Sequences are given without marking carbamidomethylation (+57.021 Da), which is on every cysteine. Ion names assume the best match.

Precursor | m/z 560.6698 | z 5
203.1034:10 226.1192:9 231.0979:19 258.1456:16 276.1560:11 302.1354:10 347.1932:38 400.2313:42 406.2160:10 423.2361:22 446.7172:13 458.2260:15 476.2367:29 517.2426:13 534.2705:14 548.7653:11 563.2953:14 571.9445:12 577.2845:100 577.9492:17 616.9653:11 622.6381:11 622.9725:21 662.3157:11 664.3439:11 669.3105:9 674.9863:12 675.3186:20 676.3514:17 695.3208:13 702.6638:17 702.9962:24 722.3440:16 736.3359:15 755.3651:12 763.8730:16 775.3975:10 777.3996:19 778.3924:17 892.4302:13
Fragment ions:
- 276.1560: y2
- 347.1932: y3
- 476.2367: y4
- 577.2845: y5
- 676.3514: y6
- 777.3996: y7
- 722.3440: y19^3
- 534.2705: b4
- 763.8730: b13^2
- 674.9863: b17^3
- 258.1456: y2-H2O
- 458.2260: y4-H2O
- 226.1192: b2-NH3
- 517.2426: b4-NH3
- 755.3651: b13-NH3^2
- 203.1034: int ET-CO
- 231.0979: int ET
- 302.1354: int TEA
- 675.3186: b17^3 iso1
Best match: KNYQTPTSDRPTHFGYETVTEAEK [0.90]
Mass error: -0.8 ppm
Share of listed intensity explained: 55%
Bond coverage: 9 of 23
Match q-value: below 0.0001
Taxon: Gibberella zeae
Observed mass: 2798.313 Da
Stretches of unproven order: K1-Q4, P6-H13, F14-E17, E23-K24

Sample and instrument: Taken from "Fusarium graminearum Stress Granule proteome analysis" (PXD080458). The origin of the sample is Fusarium graminearum. Conditions of this sample: extract: stress granule-enriched fraction. Protease used: trypsin. Instrument | Q Exactive.